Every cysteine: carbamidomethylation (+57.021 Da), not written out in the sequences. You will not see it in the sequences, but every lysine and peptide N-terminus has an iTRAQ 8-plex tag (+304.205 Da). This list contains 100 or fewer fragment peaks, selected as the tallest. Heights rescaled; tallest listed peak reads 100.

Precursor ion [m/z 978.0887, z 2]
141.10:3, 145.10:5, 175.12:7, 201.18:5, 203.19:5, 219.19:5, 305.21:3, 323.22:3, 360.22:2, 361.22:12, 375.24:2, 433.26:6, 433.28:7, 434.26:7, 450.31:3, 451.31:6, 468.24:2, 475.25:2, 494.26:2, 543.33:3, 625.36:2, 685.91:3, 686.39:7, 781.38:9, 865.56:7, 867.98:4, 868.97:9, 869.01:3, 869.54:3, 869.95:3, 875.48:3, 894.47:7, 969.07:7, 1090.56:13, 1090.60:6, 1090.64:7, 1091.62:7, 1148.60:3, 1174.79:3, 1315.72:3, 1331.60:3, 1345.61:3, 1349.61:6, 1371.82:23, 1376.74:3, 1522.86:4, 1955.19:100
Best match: QKPVISFADSVR
Chance of being right: 99%
PTMs: only the fixed ones
Molecular formula: C74[13C]14H147N23[15N]2O24
Precursor mass error: +8.6 ppm
Intensity explained: 21%
Backbone bonds with an ion: 6 of 11
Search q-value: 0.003
Observed mass: 1954.163 Da
Ions assigned: y1 = 175.12, cleaved tag = 305.21, y3 = 361.22, b1 = 433.26, y7 = 781.38, b2 = 865.56, y8 = 894.47, prec-H2O²⁺ = 969.07, y10 = 1090.60, b5 = 1174.79, y11 = 1522.86

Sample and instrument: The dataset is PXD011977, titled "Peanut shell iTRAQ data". Species of origin: Arachis hypogaea. Experimental condition: run type: fraction series; material: shell; extract: high-pH reversed-phase peptide fraction; itraq channels: mixed treatment conditions. Enzymatic digestion was performed using trypsin. Measurements were performed with TripleTOF 5600 as the instrument.